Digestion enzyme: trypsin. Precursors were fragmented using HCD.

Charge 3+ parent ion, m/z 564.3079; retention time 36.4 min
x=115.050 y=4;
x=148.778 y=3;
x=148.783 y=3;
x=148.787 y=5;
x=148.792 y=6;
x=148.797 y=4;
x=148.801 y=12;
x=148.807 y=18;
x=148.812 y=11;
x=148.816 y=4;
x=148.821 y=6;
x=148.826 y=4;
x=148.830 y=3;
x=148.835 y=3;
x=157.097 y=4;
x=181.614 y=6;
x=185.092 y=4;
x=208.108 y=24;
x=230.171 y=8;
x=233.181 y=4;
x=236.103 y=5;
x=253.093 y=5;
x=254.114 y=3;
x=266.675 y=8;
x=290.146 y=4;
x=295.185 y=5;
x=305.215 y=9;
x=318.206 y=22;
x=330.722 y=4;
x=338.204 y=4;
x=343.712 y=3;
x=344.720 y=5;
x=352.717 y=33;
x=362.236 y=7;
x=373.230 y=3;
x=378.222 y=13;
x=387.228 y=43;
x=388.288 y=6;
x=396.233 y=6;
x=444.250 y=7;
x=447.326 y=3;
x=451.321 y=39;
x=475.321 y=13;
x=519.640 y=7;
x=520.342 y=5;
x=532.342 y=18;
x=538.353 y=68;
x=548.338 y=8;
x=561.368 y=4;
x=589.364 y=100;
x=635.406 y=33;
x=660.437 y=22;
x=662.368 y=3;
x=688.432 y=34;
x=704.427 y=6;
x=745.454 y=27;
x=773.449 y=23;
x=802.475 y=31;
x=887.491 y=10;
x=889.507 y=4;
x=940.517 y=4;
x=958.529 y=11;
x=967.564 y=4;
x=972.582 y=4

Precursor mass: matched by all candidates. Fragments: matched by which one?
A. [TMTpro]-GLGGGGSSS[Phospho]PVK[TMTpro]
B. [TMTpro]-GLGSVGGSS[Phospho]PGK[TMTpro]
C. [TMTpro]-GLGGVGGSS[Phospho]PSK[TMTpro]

C fits best. Matching b and y ions: 5 for A, 4 for B and 12 for C.

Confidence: confident, 99%
Peak assignments: 451.321 (y1 +K[TMTpro]) | 538.353 (y2 +S) | 635.406 (y3 +P) | 318.206 (y3^2) | 362.236 (b1 +[TMTpro]-G) | 475.321 (b2 +L) | 532.342 (b3 +G) | 589.364 (b4 +G) | 688.432 (b5 +V) | 745.454 (b6 +G) | 802.475 (b7 +G) | 889.507 (b8 +S) | 520.342 (y2-18) | 704.427 (y4-98) | 352.717 (y4-98^2) | 396.233 (y5-98^2) | 958.529 (b9-98) | 447.326 (a2) | 561.368 (a4) | 660.437 (a5) | 115.050 (internal GG) | 157.097 (internal GV) | 185.092 (internal PS) | 305.215 (cleaved tag)